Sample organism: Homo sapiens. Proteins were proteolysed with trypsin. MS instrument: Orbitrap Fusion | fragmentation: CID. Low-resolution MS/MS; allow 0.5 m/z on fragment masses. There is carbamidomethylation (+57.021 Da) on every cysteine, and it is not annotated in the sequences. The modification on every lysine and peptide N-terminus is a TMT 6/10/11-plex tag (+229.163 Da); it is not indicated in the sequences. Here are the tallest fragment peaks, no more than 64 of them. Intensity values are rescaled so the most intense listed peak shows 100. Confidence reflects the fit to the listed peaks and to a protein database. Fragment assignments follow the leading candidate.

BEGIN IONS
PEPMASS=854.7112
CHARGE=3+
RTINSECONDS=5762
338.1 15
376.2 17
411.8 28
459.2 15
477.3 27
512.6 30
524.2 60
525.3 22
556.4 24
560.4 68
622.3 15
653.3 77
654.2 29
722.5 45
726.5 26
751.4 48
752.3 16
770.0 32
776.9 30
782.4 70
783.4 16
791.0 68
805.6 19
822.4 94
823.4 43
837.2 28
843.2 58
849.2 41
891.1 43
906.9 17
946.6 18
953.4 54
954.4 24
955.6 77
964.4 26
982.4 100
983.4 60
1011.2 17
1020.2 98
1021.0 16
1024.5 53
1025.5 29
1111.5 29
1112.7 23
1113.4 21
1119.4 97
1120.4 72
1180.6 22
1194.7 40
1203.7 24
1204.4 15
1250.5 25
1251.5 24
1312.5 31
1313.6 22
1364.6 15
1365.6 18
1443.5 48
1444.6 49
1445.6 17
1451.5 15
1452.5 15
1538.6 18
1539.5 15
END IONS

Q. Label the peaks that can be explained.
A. 338.1 [y2+ +YR] | 524.2 [y3+ +W] | 653.3 [y4+ +E] | 782.4 [y5+ +E] | 982.4 [y7+ +EA] | 1119.4 [y8+ +H] | 560.4 [y8++] | 1250.5 [y9+ +M] | 1364.6 [y10+ +N] | 1451.5 [y11+ +S] | 726.5 [y11++] | 1538.6 [y12+ +S] | 770.0 [y12++] | 805.6 [y13++ +A] | 459.2 [b2+ +TQ] | 622.3 [b3+ +Y] | 751.4 [b4+ +E] | 376.2 [b4++] | 822.4 [b5+ +A] | 953.4 [b6+ +M] | 477.3 [b6++] | 1024.5 [b7+ +A] | 1111.5 [b8+ +S] | 556.4 [b8++] | 1312.5 [b10+ +SN] | 1443.5 [b11+ +M] | 722.5 [b11++] | 791.0 [b12++ +H] | 891.1 [b14++ +EA] | 955.6 [b15++ +E] | 1020.2 [b16++ +E] | 1113.4 [b17++ +W] | 1194.7 [b18++ +Y] | 964.4 [y7-H2O+] | 946.6 [b15-H2O++] | 525.3 [y3+ 13C] | 654.2 [y4+ 13C] | 752.3 [b4+ 13C] | 783.4 [y5+ 13C] | 823.4 [b5+ 13C] | 954.4 [b6+ 13C] | 983.4 [y7+ 13C] | 1025.5 [b7+ 13C] | 1112.7 [b8+ 13C] | 1120.4 [y8+ 13C] | 1251.5 [y9+ 13C] | 1313.6 [b10+ 13C] | 1444.6 [b11+ 13C] | 1452.5 [y11+ 13C] | 1539.5 [y12+ 13C]

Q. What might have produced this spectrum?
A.
- TQYEAMASSNMHEAEEWYR, 0.99

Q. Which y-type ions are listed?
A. y2, y3, y4, y5, y7, y8, y9, y10, y11, y12 and y13.

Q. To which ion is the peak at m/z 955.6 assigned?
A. The m/z 955.6 peak is b15++, meaning the first 15 residues (TQYEAMASSNMHEAE), charge 2+.

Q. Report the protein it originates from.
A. Glial fibrillary acidic protein (GFAP, P14136), residues 240 to 258.